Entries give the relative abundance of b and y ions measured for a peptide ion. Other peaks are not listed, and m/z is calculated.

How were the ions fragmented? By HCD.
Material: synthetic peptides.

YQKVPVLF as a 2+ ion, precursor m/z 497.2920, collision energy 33
- m=166.09 i=999 = y(1)
- m=279.17 i=340 = y(2)
- m=292.13 i=270 = b(2)
- m=308.68 i=150 = b(5)²⁺
- m=358.21 i=30 = b(6)²⁺
- m=378.24 i=30 = y(3)
- m=414.75 i=20 = b(7)²⁺
- m=420.22 i=110 = b(3)
- m=475.29 i=180 = y(4)
- m=519.29 i=420 = b(4)
- m=574.36 i=40 = y(5)
- m=616.35 i=180 = b(5)
- m=702.45 i=140 = y(6)
- m=715.41 i=360 = b(6)
- m=828.50 i=110 = b(7)

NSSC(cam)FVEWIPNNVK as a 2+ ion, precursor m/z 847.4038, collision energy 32
- m=147.11 i=20 = y(1)
- m=202.08 i=120 = b(2)
- m=246.18 i=20 = y(2)
- m=289.11 i=20 = b(3)
- m=360.22 i=50 = y(3)
- m=449.14 i=20 = b(4)
- m=474.27 i=40 = y(4)
- m=571.32 i=999 = y(5)
- m=596.21 i=30 = b(5)
- m=684.40 i=160 = y(6)
- m=695.28 i=20 = b(6)
- m=824.32 i=10 = b(7)
- m=870.48 i=120 = y(7)
- m=999.53 i=160 = y(8)
- m=1010.40 i=10 = b(8)
- m=1098.59 i=90 = y(9)
- m=1123.49 i=10 = b(9)
- m=1245.66 i=50 = y(10)
- m=1405.69 i=20 = y(11)
- m=1492.73 i=10 = y(12)

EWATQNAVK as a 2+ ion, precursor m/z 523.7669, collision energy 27
- m=147.11 i=190 = y(1)
- m=246.18 i=80 = y(2)
- m=316.13 i=110 = b(2)
- m=317.22 i=70 = y(3)
- m=330.69 i=90 = y(6)²⁺
- m=366.21 i=120 = y(7)²⁺
- m=387.17 i=20 = b(3)
- m=431.26 i=230 = y(4)
- m=459.25 i=40 = y(8)²⁺
- m=559.32 i=350 = y(5)
- m=660.37 i=689 = y(6)
- m=731.40 i=999 = y(7)
- m=917.48 i=20 = y(8)

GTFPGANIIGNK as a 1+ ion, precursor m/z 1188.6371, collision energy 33
- m=147.11 i=60 = y(1)
- m=261.16 i=60 = y(2)
- m=318.18 i=160 = y(3)
- m=431.26 i=420 = y(4)
- m=531.26 i=90 = b(6)
- m=544.35 i=190 = y(5)
- m=645.30 i=140 = b(7)
- m=658.39 i=250 = y(6)
- m=729.43 i=100 = y(7)
- m=758.38 i=250 = b(8)
- m=786.45 i=50 = y(8)
- m=871.47 i=150 = b(9)
- m=883.50 i=999 = y(9)
- m=928.49 i=40 = b(10)
- m=1030.57 i=210 = y(10)

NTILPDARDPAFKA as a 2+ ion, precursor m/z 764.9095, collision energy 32
- m=216.10 i=629 = b(2)
- m=218.15 i=250 = y(2)
- m=329.18 i=559 = b(3)
- m=365.22 i=90 = y(3)
- m=442.27 i=80 = b(4)
- m=533.31 i=270 = y(5)
- m=544.28 i=120 = y(10)²⁺
- m=600.82 i=70 = y(11)²⁺
- m=657.36 i=50 = y(12)²⁺
- m=804.44 i=50 = y(7)
- m=875.47 i=420 = y(8)
- m=990.50 i=60 = y(9)
- m=996.51 i=320 = b(9)
- m=1087.55 i=999 = y(10)
- m=1164.60 i=60 = b(11)
- m=1200.64 i=310 = y(11)
- m=1311.67 i=90 = b(12)
- m=1313.72 i=90 = y(12)

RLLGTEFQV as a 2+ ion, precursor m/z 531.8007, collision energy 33
- m=118.09 i=60 = y(1)
- m=246.14 i=50 = y(2)
- m=270.19 i=20 = b(2)
- m=383.28 i=50 = b(3)
- m=440.30 i=30 = b(4)
- m=541.35 i=100 = b(5)
- m=670.39 i=999 = b(6)
- m=817.46 i=290 = b(7)
- m=945.52 i=120 = b(8)

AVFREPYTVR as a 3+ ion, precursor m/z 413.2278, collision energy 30
- m=171.11 i=60 = b(2)
- m=175.12 i=90 = y(1)
- m=274.19 i=20 = y(2)
- m=375.24 i=80 = y(3)
- m=460.75 i=40 = y(7)²⁺
- m=534.29 i=999 = y(8)²⁺
- m=538.30 i=30 = y(4)
- m=583.82 i=140 = y(9)²⁺
- m=603.32 i=30 = b(5)
- m=635.35 i=80 = y(5)
- m=764.39 i=40 = y(6)

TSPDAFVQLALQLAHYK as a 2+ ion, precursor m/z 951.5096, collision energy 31
- m=147.11 i=140 = y(1)
- m=189.09 i=210 = b(2)
- m=310.18 i=470 = y(2)
- m=401.17 i=120 = b(4)
- m=447.24 i=999 = y(3)
- m=472.20 i=290 = b(5)
- m=518.27 i=629 = y(4)
- m=619.27 i=350 = b(6)
- m=631.36 i=539 = y(5)
- m=718.34 i=250 = b(7)
- m=759.41 i=230 = y(6)
- m=846.40 i=60 = b(8)
- m=857.47 i=200 = y(15)²⁺
- m=872.50 i=450 = y(7)
- m=943.54 i=659 = y(8)
- m=959.48 i=60 = b(9)
- m=1030.52 i=60 = b(10)
- m=1056.62 i=509 = y(9)
- m=1184.68 i=220 = y(10)
- m=1283.75 i=190 = y(11)
- m=1430.82 i=120 = y(12)

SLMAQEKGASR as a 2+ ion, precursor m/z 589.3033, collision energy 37
- m=175.12 i=330 = y(1)
- m=201.12 i=929 = b(2)
- m=332.16 i=270 = b(3)
- m=388.21 i=80 = y(7)²⁺
- m=390.21 i=440 = y(4)
- m=423.73 i=440 = y(8)²⁺
- m=489.25 i=420 = y(9)²⁺
- m=518.30 i=519 = y(5)
- m=545.79 i=80 = y(10)²⁺
- m=647.35 i=629 = y(6)
- m=660.30 i=80 = b(6)
- m=775.41 i=669 = y(7)
- m=846.44 i=999 = y(8)
- m=977.48 i=809 = y(9)

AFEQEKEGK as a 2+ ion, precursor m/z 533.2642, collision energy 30
- m=147.11 i=200 = y(1)
- m=204.13 i=360 = y(2)
- m=219.11 i=689 = b(2)
- m=333.18 i=130 = y(3)
- m=348.16 i=110 = b(3)
- m=359.69 i=40 = y(6)²⁺
- m=424.21 i=330 = y(7)²⁺
- m=461.27 i=220 = y(4)
- m=476.21 i=30 = b(4)
- m=497.75 i=649 = y(8)²⁺
- m=590.31 i=270 = y(5)
- m=605.26 i=70 = b(5)
- m=718.37 i=470 = y(6)
- m=847.42 i=999 = y(7)
- m=862.39 i=190 = b(7)
- m=919.42 i=60 = b(8)
- m=994.48 i=50 = y(8)

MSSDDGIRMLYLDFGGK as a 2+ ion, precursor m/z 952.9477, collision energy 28
- m=147.11 i=100 = y(1)
- m=204.13 i=230 = y(2)
- m=219.08 i=50 = b(2)
- m=261.16 i=410 = y(3)
- m=408.22 i=999 = y(4)
- m=421.14 i=10 = b(4)
- m=523.25 i=310 = y(5)
- m=536.17 i=60 = b(5)
- m=635.28 i=30 = b(11)²⁺
- m=636.34 i=170 = y(6)
- m=685.37 i=649 = y(12)²⁺
- m=706.27 i=10 = b(7)
- m=742.88 i=350 = y(13)²⁺
- m=749.34 i=70 = b(13)²⁺
- m=799.40 i=150 = y(7)
- m=800.40 i=80 = y(14)²⁺
- m=843.91 i=120 = y(15)²⁺
- m=862.37 i=40 = b(8)
- m=887.43 i=110 = y(16)²⁺
- m=912.48 i=50 = y(8)
- m=993.41 i=40 = b(9)
- m=1043.52 i=50 = y(9)
- m=1106.50 i=160 = b(10)
- m=1199.62 i=40 = y(10)
- m=1269.56 i=150 = b(11)
- m=1369.73 i=50 = y(12)
- m=1382.64 i=140 = b(12)
- m=1497.67 i=490 = b(13)
- m=1644.74 i=80 = b(14)
- m=1701.76 i=40 = b(15)
- m=1758.78 i=30 = b(16)